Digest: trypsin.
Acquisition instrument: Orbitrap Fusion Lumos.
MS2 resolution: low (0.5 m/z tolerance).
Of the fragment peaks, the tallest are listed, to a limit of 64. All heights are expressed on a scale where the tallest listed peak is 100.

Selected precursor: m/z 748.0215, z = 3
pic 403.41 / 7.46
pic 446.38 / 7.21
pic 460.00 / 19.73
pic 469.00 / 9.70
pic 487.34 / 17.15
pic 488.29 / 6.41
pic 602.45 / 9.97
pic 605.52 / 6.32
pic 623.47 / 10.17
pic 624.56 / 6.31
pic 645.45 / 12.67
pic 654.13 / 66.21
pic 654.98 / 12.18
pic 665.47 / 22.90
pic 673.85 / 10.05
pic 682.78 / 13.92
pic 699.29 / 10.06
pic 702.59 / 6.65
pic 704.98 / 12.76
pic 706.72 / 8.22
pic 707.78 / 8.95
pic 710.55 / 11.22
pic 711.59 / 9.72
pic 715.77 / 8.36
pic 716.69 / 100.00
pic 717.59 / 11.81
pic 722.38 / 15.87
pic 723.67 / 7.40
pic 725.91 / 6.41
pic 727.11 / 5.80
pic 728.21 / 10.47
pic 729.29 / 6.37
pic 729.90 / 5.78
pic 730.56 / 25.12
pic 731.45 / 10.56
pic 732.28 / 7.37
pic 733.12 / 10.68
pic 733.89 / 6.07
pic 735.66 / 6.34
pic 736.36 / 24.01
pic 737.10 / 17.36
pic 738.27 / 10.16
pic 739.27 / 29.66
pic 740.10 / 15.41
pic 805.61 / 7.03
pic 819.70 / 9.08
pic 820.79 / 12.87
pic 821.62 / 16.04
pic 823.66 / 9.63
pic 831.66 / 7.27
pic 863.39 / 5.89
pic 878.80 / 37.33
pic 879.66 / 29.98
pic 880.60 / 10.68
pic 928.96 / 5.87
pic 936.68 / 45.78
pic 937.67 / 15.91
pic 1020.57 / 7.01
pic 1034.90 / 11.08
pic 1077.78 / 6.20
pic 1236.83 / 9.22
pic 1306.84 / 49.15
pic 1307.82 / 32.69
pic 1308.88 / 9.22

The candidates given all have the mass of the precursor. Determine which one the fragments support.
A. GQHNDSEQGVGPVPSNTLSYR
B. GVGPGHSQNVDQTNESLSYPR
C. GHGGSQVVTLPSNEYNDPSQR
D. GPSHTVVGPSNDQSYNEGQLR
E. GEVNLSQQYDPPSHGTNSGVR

C

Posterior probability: 99%
Interpreted peaks: 487.34 = y4, 602.45 = y5, 716.69 = y6, 1306.84 = y11, 654.13 = y11^2+, 710.55 = y12^2+, 623.47 = b7, 722.38 = b8, 823.66 = b9, 936.68 = b10, 469.00 = b10^2+, 682.78 = b14^2+, 878.80 = b17^2+, 1034.90 = b20^2+, 805.61 = b9-H2O, 460.00 = b10-H2O^2+, 488.29 = y4 isotope, 717.59 = y6 isotope, 937.67 = b10 isotope, 1307.82 = y11 isotope